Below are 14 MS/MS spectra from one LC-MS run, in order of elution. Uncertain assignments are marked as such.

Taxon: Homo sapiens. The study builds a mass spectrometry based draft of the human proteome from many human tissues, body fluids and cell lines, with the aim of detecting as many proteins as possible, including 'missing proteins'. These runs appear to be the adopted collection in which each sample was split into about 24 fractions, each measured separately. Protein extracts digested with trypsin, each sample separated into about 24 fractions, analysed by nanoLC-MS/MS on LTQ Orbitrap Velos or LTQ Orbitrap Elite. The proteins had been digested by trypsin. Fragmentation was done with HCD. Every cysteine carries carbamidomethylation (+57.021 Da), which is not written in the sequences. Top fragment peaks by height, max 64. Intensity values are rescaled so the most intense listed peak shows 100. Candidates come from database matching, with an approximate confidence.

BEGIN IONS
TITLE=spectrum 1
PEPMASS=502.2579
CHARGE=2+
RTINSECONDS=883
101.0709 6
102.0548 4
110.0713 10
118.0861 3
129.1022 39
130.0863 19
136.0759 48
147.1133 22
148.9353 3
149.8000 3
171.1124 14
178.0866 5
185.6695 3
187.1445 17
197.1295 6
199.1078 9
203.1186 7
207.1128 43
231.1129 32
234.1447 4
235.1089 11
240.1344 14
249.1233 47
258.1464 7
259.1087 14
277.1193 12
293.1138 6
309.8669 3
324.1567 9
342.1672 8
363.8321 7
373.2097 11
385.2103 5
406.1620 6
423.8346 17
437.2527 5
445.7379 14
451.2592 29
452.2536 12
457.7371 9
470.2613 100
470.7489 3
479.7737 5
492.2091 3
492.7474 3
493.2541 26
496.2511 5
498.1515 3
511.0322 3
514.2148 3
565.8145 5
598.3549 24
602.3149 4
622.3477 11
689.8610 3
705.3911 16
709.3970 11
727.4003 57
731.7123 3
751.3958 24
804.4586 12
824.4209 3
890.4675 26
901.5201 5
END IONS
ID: (ac)-AYEKPPEK, very high
PTMs: acetylation on the N-terminus | Cleavages seen: 6 of 7 | Neutral mass: 1002.501 Da | Order not shown by the fragments: P6-E7
Assignments:
147.11	y1
373.21	y3
470.26	y4
598.35	y5
727.40	y6
890.47	y7
445.74	y7 2+
277.12	b2
406.16	b3
129.10	y1-H2O
130.09	y1-NH3
258.15	y2-H2O
452.25	y4-H2O
709.40	y6-H2O
259.11	b2-H2O
249.12	a2
493.25	p-H2O 2+
293.11	int(YE)
324.16	int(PPE)
102.05	immonium E
136.08	immonium Y

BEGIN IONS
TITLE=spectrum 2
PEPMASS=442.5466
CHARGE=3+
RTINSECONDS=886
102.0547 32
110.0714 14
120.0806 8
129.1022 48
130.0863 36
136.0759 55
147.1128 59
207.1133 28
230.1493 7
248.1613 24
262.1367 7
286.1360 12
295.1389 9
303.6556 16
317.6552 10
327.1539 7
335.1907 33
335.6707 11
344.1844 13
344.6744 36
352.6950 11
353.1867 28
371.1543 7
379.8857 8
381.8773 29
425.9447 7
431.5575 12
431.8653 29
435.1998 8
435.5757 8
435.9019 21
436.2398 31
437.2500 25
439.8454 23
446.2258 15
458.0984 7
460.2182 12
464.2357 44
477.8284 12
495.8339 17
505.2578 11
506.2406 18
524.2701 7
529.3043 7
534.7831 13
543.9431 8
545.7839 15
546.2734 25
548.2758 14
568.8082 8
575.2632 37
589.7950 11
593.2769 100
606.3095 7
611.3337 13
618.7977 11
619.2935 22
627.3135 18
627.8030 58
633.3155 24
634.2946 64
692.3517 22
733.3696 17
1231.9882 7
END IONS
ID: AYRN(deam)QVEESTK, moderate; or AYRNQ(deam)VEESTK, very low
Same sequence; the site is what is uncertain.
Neutral mass: 1324.618 Da
Assignments (first sequence):
147.11	y1
248.16	y2
335.19	y3
464.24	y4
593.28	y5
692.35	y6
546.27	y9 2+
627.80	y10 2+
506.24	b4
634.29	b5
317.66	b5 2+
733.37	b6
129.10	y1-H2O
130.09	y1-NH3
230.15	y2-H2O
446.23	y4-H2O
575.26	y5-H2O
618.80	y10-H2O 2+
619.29	y10-NH3 2+
207.11	a2
435.20	int(YRN(deam))
102.05	immonium E
136.08	immonium Y

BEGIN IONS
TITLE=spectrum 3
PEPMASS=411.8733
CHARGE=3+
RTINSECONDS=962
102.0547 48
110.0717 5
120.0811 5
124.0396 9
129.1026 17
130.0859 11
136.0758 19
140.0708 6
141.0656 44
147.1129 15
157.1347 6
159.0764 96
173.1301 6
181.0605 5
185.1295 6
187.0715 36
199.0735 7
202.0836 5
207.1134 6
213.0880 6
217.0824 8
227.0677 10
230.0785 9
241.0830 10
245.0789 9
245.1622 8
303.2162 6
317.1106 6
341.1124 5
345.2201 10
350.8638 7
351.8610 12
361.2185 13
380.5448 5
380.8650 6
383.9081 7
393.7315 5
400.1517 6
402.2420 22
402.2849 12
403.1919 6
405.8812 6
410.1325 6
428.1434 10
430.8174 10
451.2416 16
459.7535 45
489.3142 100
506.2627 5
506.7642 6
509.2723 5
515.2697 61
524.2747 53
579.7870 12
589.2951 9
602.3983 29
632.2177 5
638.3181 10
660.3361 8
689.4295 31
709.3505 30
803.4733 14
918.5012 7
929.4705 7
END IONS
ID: GEEDNSLSVRK, very high
PTMs: none | Cleavages seen: 9 of 10 | Neutral mass: 1232.598 Da | Order not shown by the fragments: G1-E2
Assignments:
147.11	y1
303.22	y2
402.28	y3
489.31	y4
245.16	y4 2+
602.40	y5
689.43	y6
345.22	y6 2+
803.47	y7
402.24	y7 2+
918.50	y8
459.75	y8 2+
524.27	y9 2+
187.07	b2
632.22	b6
129.10	y1-H2O
130.09	y1-NH3
393.73	y7-NH3 2+
451.24	y8-NH3 2+
515.27	y9-H2O 2+
579.79	y10-H2O 2+
159.08	a2
202.08	int(NS)
217.08	int(ED-CO)
227.07	int(ED-H2O)
230.08	int(DN)
245.08	int(ED)
317.11	int(DNS)
102.05	immonium E

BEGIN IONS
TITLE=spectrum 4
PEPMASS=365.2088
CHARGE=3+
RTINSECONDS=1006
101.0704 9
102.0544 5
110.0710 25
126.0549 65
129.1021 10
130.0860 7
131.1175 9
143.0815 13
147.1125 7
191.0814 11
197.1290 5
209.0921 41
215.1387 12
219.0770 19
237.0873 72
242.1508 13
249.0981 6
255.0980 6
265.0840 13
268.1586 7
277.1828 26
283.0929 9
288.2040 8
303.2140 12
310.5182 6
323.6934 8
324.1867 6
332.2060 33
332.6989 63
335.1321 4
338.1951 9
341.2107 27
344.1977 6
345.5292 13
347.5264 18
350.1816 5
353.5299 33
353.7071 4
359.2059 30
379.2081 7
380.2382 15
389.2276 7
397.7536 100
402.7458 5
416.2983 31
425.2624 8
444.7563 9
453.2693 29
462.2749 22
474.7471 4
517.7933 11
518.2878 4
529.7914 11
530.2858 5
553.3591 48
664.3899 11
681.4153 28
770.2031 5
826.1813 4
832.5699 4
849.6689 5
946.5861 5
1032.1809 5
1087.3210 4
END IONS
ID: (ac)-QEIQHLRK, very high
PTMs: acetylation on the N-terminus | Cleavages seen: 7 of 7 | Neutral mass: 1092.605 Da | Order not shown by the fragments: none
Assignments:
147.11	y1
303.21	y2
416.30	y3
553.36	y4
277.18	y4 2+
681.42	y5
341.21	y5 2+
397.75	y6 2+
462.27	y7 2+
129.10	y1-H2O
130.09	y1-NH3
664.39	y5-NH3
332.70	y5-NH3 2+
453.27	y7-H2O 2+
283.09	b2-NH3
143.08	a1
359.21	p-H2O 3+
242.15	int(IQ)
379.21	int(IQH)
101.07	immonium Q
102.05	immonium E
110.07	immonium H

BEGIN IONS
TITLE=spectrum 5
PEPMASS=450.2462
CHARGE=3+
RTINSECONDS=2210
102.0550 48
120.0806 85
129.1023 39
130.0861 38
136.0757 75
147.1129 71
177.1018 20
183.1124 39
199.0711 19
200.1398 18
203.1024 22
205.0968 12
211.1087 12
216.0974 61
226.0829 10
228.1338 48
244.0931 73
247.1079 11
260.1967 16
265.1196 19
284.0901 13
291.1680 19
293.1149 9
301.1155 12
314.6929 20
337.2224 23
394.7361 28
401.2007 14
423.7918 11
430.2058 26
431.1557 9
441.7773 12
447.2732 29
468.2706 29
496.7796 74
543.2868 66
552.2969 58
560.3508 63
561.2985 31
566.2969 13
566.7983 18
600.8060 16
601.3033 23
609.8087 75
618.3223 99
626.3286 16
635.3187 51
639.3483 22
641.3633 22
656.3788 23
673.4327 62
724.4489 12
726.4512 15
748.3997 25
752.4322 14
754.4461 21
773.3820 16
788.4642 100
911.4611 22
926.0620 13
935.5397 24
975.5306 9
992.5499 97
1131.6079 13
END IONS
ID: INEGFDLLRSGK, very high
PTMs: none | Cleavages seen: 10 of 11 | Neutral mass: 1347.717 Da | Order not shown by the fragments: S10-G11
Assignments:
147.11	y1
291.17	y3
447.27	y4
560.35	y5
673.43	y6
337.22	y6 2+
788.46	y7
394.74	y7 2+
935.54	y8
468.27	y8 2+
992.55	y9
496.78	y9 2+
561.30	y10 2+
618.32	y11 2+
228.13	b2
129.10	y1-H2O
130.09	y1-NH3
975.53	y9-NH3
552.30	y10-H2O 2+
609.81	y11-NH3 2+
211.11	b2-NH3
200.14	a2
177.10	int(GF-CO)
205.10	int(GF)
216.10	int(NE-CO)
226.08	int(NE-H2O)
244.09	int(NE)
301.12	int(NEG)
102.06	immonium E
120.08	immonium F

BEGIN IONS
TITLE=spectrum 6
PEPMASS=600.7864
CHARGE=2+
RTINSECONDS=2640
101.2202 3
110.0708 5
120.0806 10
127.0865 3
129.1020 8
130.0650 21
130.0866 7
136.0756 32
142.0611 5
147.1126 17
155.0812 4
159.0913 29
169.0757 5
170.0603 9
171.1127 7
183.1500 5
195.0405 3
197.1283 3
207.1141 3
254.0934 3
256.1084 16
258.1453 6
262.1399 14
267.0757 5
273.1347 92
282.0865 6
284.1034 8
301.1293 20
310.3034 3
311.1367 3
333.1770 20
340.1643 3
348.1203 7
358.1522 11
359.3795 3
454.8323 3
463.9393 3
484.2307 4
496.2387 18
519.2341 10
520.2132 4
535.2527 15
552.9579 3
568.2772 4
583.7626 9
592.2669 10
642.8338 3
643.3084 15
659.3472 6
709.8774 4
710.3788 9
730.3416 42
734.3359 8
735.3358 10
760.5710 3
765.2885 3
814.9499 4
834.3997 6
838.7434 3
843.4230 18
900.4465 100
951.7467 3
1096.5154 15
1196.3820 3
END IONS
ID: NWGLSFYADK, very high
PTMs: none | Cleavages seen: 8 of 9 | Neutral mass: 1199.558 Da | Order not shown by the fragments: N1-W2
Assignments:
147.11	y1
262.14	y2
333.18	y3
496.24	y4
643.31	y5
730.34	y6
843.42	y7
900.45	y8
301.13	b2
358.15	b3
129.10	y1-H2O
130.09	y1-NH3
535.25	y9-NH3 2+
284.10	b2-NH3
273.13	a2
171.11	int(GL)
258.15	int(GLS)
311.14	int(FY)
120.08	immonium F
136.08	immonium Y
159.09	immonium W

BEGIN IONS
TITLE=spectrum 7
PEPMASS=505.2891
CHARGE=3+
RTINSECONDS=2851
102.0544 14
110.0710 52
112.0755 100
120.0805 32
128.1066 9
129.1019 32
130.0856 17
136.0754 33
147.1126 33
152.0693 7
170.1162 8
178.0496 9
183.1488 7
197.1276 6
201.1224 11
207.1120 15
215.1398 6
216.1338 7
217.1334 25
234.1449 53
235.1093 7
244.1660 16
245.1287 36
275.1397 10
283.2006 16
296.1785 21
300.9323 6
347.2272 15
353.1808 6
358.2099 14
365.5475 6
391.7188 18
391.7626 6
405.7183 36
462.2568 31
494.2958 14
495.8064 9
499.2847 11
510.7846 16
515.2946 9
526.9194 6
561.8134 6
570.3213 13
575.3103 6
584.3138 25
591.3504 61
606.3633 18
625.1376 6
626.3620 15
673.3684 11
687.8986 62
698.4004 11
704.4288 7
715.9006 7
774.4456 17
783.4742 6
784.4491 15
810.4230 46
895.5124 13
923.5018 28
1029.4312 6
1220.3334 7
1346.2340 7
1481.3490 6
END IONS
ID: (ac)-PYTRIHIPFISK, very high
PTMs: acetylation on the N-terminus | Cleavages seen: 9 of 11 | Neutral mass: 1512.845 Da | Order not shown by the fragments: T3-I5
Assignments:
147.11	y1
234.14	y2
347.23	y3
494.30	y4
591.35	y5
296.18	y5 2+
704.43	y6
606.36	y10 2+
687.90	y11 2+
673.37	b5
810.42	b6
405.72	b6 2+
923.50	b7
462.26	b7 2+
510.78	b8 2+
584.31	b9 2+
129.10	y1-H2O
130.09	y1-NH3
216.13	y2-H2O
575.31	b9-H2O 2+
112.08	a1
275.14	a2
895.51	a7
499.28	p-H2O 3+
201.12	int(IS)
217.13	int(PF-CO)
245.13	int(PF)
358.21	int(IPF)
110.07	immonium H
120.08	immonium F
136.08	immonium Y

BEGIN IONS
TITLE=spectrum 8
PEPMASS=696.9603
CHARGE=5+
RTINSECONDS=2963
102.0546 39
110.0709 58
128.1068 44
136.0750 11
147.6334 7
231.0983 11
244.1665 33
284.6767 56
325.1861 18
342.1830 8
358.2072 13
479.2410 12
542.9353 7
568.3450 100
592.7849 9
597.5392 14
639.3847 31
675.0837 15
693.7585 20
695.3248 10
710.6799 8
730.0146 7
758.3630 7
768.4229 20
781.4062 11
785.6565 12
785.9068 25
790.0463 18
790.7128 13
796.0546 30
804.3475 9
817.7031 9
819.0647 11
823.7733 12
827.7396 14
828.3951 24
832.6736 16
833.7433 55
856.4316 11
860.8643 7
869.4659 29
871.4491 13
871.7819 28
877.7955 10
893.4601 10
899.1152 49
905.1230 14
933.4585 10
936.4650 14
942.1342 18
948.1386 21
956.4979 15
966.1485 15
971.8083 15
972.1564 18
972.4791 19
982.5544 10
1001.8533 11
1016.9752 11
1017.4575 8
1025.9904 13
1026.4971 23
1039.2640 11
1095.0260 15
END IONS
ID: (ac)-IWHHSFYNELRVAPEEHPTLLTEAPLNPK, very high
PTMs: acetylation on the N-terminus | Cleavages seen: 14 of 28 | Neutral mass: 3479.765 Da | Order not shown by the fragments: I1-W2, H4-F6, Y7-A13, P14-E16, P18-T19, P25-L26, P28-K29
Assignments:
244.17	y2
358.21	y3
568.35	y5
284.68	y5 2+
639.38	y6
768.42	y7
869.47	y8
982.55	y9
893.46	y16 2+
877.80	y23 3+
342.18	b2
479.24	b3
1025.99	b16 2+
730.01	b17 3+
796.05	b19 3+
833.74	b20 3+
871.45	b21 3+
905.12	b22 3+
948.14	b23 3+
971.81	b24 3+
1016.98	b16-H2O 2+
128.11	a1
231.10	int(TE)
325.19	int(PLN)
102.05	immonium E
110.07	immonium H
136.08	immonium Y
871.78	b21 3+ iso1
1026.50	b16 2+ iso1

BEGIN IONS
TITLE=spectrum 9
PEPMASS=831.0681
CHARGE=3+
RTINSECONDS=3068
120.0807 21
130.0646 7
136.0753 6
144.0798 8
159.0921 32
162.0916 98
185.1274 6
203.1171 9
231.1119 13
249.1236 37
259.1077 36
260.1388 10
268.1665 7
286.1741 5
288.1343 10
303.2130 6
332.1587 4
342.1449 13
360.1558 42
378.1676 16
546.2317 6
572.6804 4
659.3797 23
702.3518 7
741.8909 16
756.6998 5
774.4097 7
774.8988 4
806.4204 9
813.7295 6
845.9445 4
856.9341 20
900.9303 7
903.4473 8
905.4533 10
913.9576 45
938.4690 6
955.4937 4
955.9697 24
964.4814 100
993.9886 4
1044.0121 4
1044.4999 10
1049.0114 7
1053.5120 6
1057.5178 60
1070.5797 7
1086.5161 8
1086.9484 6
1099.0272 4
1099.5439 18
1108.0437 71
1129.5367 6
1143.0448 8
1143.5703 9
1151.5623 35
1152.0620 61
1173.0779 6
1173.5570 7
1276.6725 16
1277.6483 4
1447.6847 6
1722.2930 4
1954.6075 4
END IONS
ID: (ac)-FSTWTNTEFRYLEDGGLERK, very high
PTMs: acetylation on the N-terminus | Cleavages seen: 12 of 19 | Neutral mass: 2490.182 Da | Order not shown by the fragments: F9-L12, G15-E18, R19-K20
Assignments:
303.21	y2
659.38	y6
774.41	y7
903.45	y8
741.89	y12 2+
806.42	y13 2+
856.93	y14 2+
913.96	y15 2+
964.48	y16 2+
1057.52	y17 2+
1108.04	y18 2+
1151.56	y19 2+
378.17	b3
905.45	y15-NH3 2+
955.97	y16-NH3 2+
1049.01	y17-NH3 2+
1099.03	y18-H2O 2+
1099.54	y18-NH3 2+
1143.04	y19-NH3 2+
259.11	b2-H2O
360.16	b3-H2O
546.23	b4-H2O
162.09	a1
249.12	a2
260.14	int(TW-CO)
288.13	int(TW)
120.08	immonium F
136.08	immonium Y
159.09	immonium W
1152.06	y19 2+ iso1

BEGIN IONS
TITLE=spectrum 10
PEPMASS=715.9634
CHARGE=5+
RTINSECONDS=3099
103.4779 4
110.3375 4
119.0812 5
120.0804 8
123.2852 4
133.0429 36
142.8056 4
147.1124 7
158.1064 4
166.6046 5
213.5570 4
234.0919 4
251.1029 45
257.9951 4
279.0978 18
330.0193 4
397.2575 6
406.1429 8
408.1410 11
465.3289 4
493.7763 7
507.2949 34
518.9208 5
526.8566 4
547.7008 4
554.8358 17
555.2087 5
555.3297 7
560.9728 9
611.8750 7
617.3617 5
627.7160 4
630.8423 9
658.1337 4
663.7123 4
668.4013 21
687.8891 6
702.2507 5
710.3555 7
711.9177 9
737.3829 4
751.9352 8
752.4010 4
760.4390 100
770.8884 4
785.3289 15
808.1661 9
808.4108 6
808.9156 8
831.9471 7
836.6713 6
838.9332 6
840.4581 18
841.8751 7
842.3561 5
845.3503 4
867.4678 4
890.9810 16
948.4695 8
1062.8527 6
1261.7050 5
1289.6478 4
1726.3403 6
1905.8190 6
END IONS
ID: DYEFM(ox)WNPHLGYILTCPSNLGTGLRAGVHIK, high
PTMs: oxidation on M5 | Cleavages seen: 14 of 30 | Neutral mass: 3574.781 Da | Order not shown by the fragments: D1-Y2, W6-Y12, N19-L20, G21-V28, H29-I30
Assignments:
147.11	y1
397.26	y3
554.84	y11 2+
668.40	y13 2+
711.92	y14 2+
760.44	y15 2+
507.29	y15 3+
840.46	y16 2+
890.98	y17 2+
279.10	b2
408.14	b3
555.21	b4
702.25	b5
785.33	b12 2+
841.88	b13 2+
751.94	y15-NH3 2+
831.95	y16-NH3 2+
251.10	a2
120.08	immonium F
133.04	immonium C(cam)

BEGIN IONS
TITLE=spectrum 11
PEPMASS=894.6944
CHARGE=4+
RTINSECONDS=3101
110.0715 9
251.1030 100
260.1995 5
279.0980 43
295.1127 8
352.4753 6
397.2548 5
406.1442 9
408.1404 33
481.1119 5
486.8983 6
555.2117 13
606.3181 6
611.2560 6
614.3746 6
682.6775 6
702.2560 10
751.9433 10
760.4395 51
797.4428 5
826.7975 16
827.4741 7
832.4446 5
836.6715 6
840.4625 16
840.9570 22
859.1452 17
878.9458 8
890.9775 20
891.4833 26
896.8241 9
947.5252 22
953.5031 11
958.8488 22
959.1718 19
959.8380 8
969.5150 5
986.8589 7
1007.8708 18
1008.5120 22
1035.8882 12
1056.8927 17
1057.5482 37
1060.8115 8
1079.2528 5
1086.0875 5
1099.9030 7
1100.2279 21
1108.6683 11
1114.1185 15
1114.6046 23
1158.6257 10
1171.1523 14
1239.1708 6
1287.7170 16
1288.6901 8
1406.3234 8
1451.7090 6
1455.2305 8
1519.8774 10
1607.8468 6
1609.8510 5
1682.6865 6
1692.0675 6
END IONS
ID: DYEFM(ox)WNPHLGYILTCPSNLGTGLRAGVHIK, very high
PTMs: oxidation on M5 | Cleavages seen: 15 of 30 | Neutral mass: 3574.748 Da | Order not shown by the fragments: D1-Y2, H9-L10, G11-I13, P17-L20, G21-V28, I30-K31
Assignments:
260.20	y2
397.25	y3
1108.67	y11
1519.88	y15
760.44	y15 2+
840.46	y16 2+
890.98	y17 2+
947.53	y18 2+
1114.12	y21 2+
1239.17	y23 2+
1287.72	y24 2+
896.82	y25 3+
958.85	y26 3+
1007.87	y27 3+
1056.89	y28 3+
1099.90	y29 3+
279.10	b2
408.14	b3
555.21	b4
702.26	b5
751.94	y15-NH3 2+
251.10	a2
295.11	int(FM(ox))
110.07	immonium H
840.96	y16 2+ iso1
891.48	y17 2+ iso1
1100.23	y29 3+ iso1

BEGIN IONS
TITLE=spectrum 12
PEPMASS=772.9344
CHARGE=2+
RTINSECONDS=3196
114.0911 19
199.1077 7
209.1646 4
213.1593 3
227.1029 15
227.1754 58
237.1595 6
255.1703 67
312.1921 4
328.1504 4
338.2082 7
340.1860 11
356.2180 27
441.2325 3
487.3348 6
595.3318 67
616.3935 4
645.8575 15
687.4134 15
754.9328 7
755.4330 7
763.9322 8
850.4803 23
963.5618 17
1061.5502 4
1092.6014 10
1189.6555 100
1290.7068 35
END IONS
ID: (ac)-VLTPELYAELRAK, very high
PTMs: acetylation on the N-terminus | Cleavages seen: 7 of 12 | Neutral mass: 1543.854 Da | Order not shown by the fragments: V1-L2, A8-E9, L10-K13
Assignments:
487.33	y4
687.41	y6
850.48	y7
963.56	y8
1092.60	y9
1189.66	y10
595.33	y10 2+
1290.71	y11
645.86	y11 2+
255.17	b2
356.22	b3
237.16	b2-H2O
338.21	b3-H2O
114.09	a1
227.18	a2
763.93	p-H2O 2+
199.11	int(TP)
227.10	int(PE)
312.19	int(LTP)
328.15	int(TPE)
340.19	int(PEL)
441.23	int(LTPE)

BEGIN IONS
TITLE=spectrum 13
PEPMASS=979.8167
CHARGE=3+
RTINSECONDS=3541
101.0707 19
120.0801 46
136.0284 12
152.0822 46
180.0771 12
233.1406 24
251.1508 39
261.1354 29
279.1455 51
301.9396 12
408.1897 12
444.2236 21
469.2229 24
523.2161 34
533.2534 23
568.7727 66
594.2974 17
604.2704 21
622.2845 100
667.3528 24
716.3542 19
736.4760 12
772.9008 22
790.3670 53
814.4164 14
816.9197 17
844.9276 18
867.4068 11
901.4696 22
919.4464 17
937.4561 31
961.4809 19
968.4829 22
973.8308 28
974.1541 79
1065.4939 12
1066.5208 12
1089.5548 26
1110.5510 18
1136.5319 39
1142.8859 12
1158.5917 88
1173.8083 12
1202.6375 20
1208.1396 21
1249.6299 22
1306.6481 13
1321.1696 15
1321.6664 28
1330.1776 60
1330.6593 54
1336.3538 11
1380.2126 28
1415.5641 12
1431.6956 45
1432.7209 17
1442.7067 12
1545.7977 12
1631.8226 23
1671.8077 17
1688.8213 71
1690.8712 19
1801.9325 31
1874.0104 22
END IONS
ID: (ac)-HVEDVPAFQALGSLNDLQFFRYNSK, very high
PTMs: acetylation on the N-terminus | Cleavages seen: 18 of 24 | Neutral mass: 2936.428 Da | Order not shown by the fragments: P6-A7, N15-D16, R21-K25
Assignments:
667.35	y5
814.42	y6
961.48	y7
1089.55	y8
1202.64	y9
1431.70	y11
716.35	y11 2+
772.90	y12 2+
1631.82	y13
1688.82	y14
844.93	y14 2+
1801.93	y15
901.47	y15 2+
1158.59	y20 2+
1208.14	y21 2+
1330.18	y23 2+
180.08	b1
279.15	b2
408.19	b3
523.22	b4
622.28	b5
790.37	b7
937.46	b8
469.22	b8 2+
1065.49	b9
533.25	b9 2+
1136.53	b10
568.77	b10 2+
1249.63	b11
1306.65	b12
1671.81	y14-NH3
1321.17	y23-H2O 2+
1321.67	y23-NH3 2+
261.14	b2-H2O
604.27	b5-H2O
919.45	b8-H2O
152.08	a1
251.15	a2
973.83	p-H2O 3+
974.15	p-NH3 3+
444.22	int(PAFQ)
101.07	immonium Q
120.08	immonium F

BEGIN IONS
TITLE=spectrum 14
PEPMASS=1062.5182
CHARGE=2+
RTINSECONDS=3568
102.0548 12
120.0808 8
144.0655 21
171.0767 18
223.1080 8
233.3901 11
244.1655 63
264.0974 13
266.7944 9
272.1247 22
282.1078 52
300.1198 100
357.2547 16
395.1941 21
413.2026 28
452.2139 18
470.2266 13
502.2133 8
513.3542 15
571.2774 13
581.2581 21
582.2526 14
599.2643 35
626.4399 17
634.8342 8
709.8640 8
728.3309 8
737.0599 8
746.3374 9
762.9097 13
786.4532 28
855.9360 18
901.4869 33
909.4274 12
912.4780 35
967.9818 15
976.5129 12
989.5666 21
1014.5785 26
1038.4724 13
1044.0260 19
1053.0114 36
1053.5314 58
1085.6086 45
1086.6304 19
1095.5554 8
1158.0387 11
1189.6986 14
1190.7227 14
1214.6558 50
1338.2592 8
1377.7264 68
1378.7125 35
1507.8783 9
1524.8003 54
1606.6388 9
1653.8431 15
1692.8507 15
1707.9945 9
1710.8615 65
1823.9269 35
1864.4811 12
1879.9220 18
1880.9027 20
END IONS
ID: (carb)-EQLGEFYEALDCLRIPK, very high
PTMs: carbamylation on the N-terminus | Cleavages seen: 15 of 16 | Neutral mass: 2123.022 Da | Order not shown by the fragments: P16-K17
Assignments:
244.17	y2
357.25	y3
513.35	y4
626.44	y5
786.45	y6
901.49	y7
1014.58	y8
1085.61	y9
1214.66	y10
1377.73	y11
1524.80	y12
762.91	y12 2+
1653.84	y13
1710.86	y14
855.94	y14 2+
1823.93	y15
912.48	y15 2+
976.51	y16 2+
1880.90	b15
1692.85	y14-H2O
967.98	y16-NH3 2+
582.25	b5-H2O
1053.53	p-H2O 2+
102.05	immonium E
120.08	immonium F